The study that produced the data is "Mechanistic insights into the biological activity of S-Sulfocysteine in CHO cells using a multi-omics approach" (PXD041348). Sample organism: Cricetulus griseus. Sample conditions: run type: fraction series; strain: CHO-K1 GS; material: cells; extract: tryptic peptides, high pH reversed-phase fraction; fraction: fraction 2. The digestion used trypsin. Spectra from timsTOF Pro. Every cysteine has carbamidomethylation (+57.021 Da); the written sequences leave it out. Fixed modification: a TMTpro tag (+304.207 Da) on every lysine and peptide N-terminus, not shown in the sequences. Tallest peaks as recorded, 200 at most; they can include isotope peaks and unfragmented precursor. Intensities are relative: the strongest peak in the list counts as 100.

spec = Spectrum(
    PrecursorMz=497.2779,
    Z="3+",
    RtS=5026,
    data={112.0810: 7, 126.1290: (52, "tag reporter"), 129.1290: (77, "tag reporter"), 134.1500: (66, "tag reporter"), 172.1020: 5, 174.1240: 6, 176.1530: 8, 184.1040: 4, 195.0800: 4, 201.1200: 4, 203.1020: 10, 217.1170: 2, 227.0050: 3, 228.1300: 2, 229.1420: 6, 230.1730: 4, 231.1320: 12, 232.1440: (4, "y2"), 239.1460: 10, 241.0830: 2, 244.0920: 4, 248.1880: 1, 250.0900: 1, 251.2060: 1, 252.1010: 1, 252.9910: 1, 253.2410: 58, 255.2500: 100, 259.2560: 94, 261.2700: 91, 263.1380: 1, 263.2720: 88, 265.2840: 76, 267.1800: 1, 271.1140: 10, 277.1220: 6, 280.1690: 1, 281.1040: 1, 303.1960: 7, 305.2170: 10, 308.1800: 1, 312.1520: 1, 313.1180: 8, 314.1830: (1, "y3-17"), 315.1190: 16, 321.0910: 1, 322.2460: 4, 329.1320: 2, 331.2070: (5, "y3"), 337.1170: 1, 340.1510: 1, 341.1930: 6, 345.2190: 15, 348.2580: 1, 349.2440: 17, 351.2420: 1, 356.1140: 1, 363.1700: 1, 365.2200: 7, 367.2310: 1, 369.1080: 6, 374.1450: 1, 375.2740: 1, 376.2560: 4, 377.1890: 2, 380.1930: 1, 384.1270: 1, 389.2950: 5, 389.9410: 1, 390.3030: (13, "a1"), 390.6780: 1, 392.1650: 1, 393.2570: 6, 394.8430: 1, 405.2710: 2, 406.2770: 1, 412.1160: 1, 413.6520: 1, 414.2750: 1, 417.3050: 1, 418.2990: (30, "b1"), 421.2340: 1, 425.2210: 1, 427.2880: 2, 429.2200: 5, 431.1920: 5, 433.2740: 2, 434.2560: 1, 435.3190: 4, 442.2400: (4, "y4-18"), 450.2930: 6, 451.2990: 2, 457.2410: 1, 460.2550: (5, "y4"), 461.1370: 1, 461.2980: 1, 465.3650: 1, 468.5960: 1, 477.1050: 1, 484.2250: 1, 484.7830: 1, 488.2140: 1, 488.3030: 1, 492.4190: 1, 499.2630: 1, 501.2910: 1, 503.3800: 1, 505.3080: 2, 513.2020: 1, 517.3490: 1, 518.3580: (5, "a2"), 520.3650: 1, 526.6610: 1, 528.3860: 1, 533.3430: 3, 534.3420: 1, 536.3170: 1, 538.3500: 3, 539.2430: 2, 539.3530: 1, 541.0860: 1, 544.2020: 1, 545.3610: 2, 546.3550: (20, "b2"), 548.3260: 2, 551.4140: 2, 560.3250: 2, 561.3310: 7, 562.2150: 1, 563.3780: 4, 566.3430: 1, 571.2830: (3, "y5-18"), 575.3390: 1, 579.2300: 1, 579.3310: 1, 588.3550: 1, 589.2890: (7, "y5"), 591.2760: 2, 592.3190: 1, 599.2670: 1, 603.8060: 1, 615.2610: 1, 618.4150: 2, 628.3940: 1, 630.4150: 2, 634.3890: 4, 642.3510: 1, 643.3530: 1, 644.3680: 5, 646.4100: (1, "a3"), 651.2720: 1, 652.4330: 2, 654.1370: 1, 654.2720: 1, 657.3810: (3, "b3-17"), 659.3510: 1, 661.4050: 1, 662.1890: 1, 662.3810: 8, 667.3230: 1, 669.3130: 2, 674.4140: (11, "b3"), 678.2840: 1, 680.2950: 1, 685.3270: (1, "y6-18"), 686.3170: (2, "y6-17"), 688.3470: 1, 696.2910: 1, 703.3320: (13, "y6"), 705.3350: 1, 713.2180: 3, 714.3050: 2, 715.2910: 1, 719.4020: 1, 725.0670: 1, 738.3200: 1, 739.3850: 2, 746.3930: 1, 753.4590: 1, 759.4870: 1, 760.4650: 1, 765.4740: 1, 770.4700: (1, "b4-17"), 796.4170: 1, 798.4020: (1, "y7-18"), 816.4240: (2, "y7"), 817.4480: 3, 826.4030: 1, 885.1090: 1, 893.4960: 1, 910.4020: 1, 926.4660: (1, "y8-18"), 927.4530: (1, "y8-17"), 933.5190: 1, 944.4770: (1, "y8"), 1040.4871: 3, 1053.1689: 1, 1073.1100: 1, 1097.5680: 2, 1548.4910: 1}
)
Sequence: IQQLNEEVGR
Posterior probability: 0.90
Modified residues: only the fixed ones
Formula: C57[13C]7H109N17[15N]2O21
Mass error: -6.9 ppm
Share of listed intensity explained: 27%
Bond coverage: 8 of 9
Precursor neutral mass: 1488.812 Da
Residues the ladder does not order: G9-R10